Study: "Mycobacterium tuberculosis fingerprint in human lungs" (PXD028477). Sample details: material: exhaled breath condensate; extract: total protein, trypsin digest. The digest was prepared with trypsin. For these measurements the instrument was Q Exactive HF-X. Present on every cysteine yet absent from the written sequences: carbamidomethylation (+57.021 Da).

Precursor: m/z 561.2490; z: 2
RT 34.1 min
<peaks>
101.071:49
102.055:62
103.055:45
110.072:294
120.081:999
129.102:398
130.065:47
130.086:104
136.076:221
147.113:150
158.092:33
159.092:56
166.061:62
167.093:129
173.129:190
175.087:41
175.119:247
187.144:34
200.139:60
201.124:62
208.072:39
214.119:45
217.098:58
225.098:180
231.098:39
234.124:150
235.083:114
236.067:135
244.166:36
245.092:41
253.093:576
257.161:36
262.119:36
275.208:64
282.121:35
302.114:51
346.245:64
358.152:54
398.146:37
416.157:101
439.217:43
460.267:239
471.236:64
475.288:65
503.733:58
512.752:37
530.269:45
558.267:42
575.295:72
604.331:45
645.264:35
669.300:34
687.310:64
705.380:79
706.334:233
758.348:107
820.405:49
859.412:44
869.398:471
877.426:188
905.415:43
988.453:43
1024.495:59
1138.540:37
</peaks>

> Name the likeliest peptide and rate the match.
DHYMDWVR (prob. 99%)

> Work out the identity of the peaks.
110.07	imm H
136.08	imm Y
158.09	y1-NH3
159.09	imm W
175.12	y1
225.10	a2
235.08	b2-H2O
253.09	b2
257.16	y2-NH3
302.11	int(DW)
398.15	b3-H2O
416.16	b3
460.27	y3
503.73	y7++
558.27	y4-NH3
575.30	y4
706.33	y5
869.40	y6
988.45	y7-H2O

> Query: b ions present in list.
b2 and b3.

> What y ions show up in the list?
y1, y3, y4, y5, y6 and y7.

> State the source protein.
Immunoglobulin heavy variable 3-72 (IGHV3-72, A0A0B4J1Y9, Homo sapiens), residues 50 to 57.

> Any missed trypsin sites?
Count: 0.